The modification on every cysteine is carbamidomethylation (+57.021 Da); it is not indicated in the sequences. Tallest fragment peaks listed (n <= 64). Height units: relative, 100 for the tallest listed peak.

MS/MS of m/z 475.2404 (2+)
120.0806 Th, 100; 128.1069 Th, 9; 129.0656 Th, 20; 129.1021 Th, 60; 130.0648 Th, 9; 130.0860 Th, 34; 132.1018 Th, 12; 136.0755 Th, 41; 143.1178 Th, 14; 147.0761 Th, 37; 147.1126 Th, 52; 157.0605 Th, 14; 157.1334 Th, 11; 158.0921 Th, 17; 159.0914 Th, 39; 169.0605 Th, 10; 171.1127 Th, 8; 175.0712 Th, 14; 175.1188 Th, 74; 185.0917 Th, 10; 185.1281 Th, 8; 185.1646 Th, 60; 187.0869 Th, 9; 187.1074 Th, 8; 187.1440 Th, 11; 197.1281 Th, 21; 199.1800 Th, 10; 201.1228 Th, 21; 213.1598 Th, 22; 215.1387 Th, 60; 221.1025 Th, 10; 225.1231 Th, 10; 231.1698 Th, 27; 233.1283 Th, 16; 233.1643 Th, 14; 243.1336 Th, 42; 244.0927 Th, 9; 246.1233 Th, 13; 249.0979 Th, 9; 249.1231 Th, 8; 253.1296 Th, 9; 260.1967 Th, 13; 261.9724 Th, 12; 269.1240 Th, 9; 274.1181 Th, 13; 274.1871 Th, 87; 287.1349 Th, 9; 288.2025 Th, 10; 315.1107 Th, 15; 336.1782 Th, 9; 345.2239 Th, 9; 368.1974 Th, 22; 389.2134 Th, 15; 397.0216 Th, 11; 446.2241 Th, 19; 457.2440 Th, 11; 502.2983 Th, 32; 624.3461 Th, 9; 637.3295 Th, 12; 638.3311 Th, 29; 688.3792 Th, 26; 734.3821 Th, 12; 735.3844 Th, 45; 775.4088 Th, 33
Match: SSSWLDVR (high)
Modified residues: none | Elemental formula: C41H64N12O14 | Calculated monoisotopic mass: 948.4665 Da | Precursor mass error: -0.3 ppm | Backbone bonds with an ion: 6 of 7 | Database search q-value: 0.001 | Protein: Interleukin-1 receptor-associated kinase 3 (IRAK3, Q9Y616) | Order not shown by the fragments: none
Fragment matches: y1 (175.1188) | y2 (274.1871) | y3 (389.2134) | y4 (502.2983) | y5 (688.3792) | y6 (775.4088) | b2 (175.0712) | y1-NH3 (158.0921) | y5-NH3^2 (336.1782) | b2-H2O (157.0605) | b3-H2O (244.0927) | a2 (147.0761) | imm W (159.0914)

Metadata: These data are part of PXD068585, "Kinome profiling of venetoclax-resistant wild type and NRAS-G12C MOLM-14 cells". The specimen is from Homo sapiens. Sample details: strain: MOLM-14; material: cells; genotype: NRAS G12C; extract: multiplexed kinase inhibitor bead enrichment. The protease here was trypsin. Measured on Q Exactive HF (HCD).